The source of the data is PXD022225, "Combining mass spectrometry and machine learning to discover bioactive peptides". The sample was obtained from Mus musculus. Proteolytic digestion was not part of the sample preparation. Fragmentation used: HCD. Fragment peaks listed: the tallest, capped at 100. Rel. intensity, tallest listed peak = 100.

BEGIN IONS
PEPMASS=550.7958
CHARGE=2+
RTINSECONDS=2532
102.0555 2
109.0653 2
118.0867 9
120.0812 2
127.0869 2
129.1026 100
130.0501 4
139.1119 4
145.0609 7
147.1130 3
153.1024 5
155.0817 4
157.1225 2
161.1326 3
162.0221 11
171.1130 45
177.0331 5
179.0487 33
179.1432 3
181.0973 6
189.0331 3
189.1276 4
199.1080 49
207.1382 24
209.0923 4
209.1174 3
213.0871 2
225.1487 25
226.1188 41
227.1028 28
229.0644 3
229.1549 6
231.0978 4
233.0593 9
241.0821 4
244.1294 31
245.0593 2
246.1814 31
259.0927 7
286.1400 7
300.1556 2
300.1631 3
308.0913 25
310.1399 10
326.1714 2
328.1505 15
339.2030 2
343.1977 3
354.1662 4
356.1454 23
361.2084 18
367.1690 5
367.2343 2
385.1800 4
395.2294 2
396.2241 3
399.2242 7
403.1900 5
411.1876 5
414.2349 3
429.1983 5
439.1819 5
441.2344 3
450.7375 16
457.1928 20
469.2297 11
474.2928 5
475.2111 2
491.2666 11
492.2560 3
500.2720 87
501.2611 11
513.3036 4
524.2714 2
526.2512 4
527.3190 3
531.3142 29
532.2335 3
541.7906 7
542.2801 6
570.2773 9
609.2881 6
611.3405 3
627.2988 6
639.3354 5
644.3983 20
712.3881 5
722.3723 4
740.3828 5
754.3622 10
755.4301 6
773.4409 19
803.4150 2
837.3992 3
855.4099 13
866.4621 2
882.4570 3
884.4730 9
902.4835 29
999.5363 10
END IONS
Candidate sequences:
1. TPEELGLDKV, firm, 99%
Formula: C48H81N11O18 | Matched intensity: 61% | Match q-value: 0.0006 | Source protein: Cytochrome c oxidase subunit 5A, mitochondrial (Cox5a, P12787) | Protein positions: 137-146 | Order not shown by the fragments: none
Explained peaks:
500.2720	y9++
199.1080	b2
171.1130	a2
246.1814	y2
244.1294	internal-DK
902.4835	y8
531.3142	y5
227.1028	internal-PE
356.1454	internal-PEE
457.1928	b4
644.3983	y6
773.4409	y7
361.2084	y3
328.1505	b3
855.4099	b8
469.2297	internal-PEEL
491.2666	y9-H2O++
310.1399	b3-H2O
999.5363	y9
570.2773	b5
884.4730	y8-H2O
118.0867	y1
286.1400	internal-GLD
541.7906	p-H2O++
259.0927	internal-EE
399.2242	internal-LGLD
542.2801	p-NH3++
755.4301	y7-H2O
627.2988	b6
609.2881	b6-H2O
229.1549	y2-NH3
181.0973	b2-H2O
439.1819	b4-H2O
429.1983	a4
474.2928	y4
712.3881	a7
639.3354	internal-PEELGL
740.3828	b7
209.0923	internal-PE-H2O
513.3036	y5-H2O
722.3723	b7-H2O
526.2512	internal-PEELG
231.0978	internal-EE-CO
241.0821	internal-EE-H2O
837.3992	b8-H2O
492.2560	b9++
414.2349	internal-GLDK
343.1977	y3-H2O
102.0555	imm. E
300.1556	a3